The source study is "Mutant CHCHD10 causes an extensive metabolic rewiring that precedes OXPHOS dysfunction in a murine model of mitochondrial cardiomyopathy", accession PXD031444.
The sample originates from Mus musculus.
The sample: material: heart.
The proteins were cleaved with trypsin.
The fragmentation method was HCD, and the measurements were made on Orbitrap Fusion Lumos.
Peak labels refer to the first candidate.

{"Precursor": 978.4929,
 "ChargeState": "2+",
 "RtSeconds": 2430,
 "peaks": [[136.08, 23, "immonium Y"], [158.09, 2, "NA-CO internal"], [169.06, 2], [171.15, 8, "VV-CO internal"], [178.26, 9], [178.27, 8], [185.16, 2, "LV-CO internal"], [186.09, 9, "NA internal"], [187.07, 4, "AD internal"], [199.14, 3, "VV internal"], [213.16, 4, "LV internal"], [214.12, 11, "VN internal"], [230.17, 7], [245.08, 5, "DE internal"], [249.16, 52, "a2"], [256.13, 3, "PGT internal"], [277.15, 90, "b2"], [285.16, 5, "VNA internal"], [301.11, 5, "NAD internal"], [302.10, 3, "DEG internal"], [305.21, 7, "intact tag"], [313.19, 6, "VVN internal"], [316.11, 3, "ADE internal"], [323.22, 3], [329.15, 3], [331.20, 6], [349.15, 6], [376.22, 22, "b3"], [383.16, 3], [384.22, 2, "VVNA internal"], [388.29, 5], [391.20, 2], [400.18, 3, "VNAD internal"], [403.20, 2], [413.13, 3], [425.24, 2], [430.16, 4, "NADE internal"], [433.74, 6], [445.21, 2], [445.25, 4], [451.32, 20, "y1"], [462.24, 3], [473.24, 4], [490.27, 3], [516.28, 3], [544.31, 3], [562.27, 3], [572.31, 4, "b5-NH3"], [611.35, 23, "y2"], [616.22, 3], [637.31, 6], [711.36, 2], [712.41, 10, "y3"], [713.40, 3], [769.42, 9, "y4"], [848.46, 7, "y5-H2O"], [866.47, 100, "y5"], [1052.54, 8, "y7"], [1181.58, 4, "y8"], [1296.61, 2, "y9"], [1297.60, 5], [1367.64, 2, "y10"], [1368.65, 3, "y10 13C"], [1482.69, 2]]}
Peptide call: YLVVNADEGEPGTC[Carbamidomethyl]K[TMTpro]
P(correct): 95%
Mass error: +4.2 ppm
Precursor neutral mass: 1954.971 Da